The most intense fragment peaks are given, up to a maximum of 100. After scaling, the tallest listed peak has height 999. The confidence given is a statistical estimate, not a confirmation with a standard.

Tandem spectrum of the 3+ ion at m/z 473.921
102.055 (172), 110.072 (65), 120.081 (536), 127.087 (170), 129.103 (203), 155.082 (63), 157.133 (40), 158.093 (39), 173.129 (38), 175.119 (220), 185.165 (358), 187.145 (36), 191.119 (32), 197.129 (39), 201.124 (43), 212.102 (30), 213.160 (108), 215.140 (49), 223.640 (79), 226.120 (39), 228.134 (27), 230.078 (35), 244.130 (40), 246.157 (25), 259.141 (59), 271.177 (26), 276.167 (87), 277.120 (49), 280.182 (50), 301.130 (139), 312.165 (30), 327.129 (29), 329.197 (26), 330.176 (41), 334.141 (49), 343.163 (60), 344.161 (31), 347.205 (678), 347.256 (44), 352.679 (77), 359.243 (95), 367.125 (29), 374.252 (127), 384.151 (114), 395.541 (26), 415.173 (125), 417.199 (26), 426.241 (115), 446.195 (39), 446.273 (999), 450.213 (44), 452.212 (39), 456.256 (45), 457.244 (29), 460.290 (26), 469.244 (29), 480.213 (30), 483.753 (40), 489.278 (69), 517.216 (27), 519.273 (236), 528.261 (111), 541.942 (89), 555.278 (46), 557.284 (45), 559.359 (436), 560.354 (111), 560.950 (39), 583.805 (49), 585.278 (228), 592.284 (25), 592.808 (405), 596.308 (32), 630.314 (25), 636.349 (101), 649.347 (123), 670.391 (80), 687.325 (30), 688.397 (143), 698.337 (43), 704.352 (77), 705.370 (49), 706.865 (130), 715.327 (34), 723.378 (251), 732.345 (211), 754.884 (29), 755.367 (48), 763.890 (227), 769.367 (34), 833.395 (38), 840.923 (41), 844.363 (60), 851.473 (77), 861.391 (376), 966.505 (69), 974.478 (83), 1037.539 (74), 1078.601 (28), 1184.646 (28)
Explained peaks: 175.119: y1, 276.167: y2, 347.205: y3, 446.273: y4, 223.640: y4++, 559.359: y5, 280.182: y5++, 688.397: y6, 301.130: b2, 415.173: b3, 528.261: b4, 585.278: b5, 732.345: b6, 861.391: b7, 974.478: b8, 158.093: y1-NH3, 259.141: y2-NH3, 329.197: y3-H2O, 330.176: y3-NH3, 271.177: y5-H2O++, 670.391: y6-H2O, 715.327: b6-NH3, 844.363: b7-NH3, 557.284: a5, 704.352: a6, 833.395: a7, 228.134: int NL, 277.120: int FE, 334.141: int GFE, 102.055: imm(E), 110.072: imm(H), 120.081: imm(F)
Leading candidate: YHNLGFEIVATR
How sure: 99%
Modifications: none
Explained intensity: 52%
Bonds covered: 10 of 11
Protein: Carbamoyl phosphate synthase large chain (carB, Q6LYH8)
Location: 972-983
Organism: Methanococcus maripaludis
Neutral mass: 1418.741 Da
Another precursor seems to contribute: LVGPNDLFADKSFDKAR (4+, m/z 474.00): 213.160: b2, 246.157: y2, 374.252: y3, 489.278: y4, 596.308: b6, 636.349: y5, 723.378: y6, 851.473: y7, 966.505: y8, 1037.539: y9

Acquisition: Species in the dataset: Nitratidesulfovibrio vulgaris str. Hildenborough and Methanococcus maripaludis S2. Conditions of this sample: treatment: monoculture; material: whole cells; medium: CCMA medium, anaerobic, 37 °C; time: stationary phase. Proteins were digested with trypsin. Spectra were recorded on Orbitrap Exploris 480 using HCD fragmentation.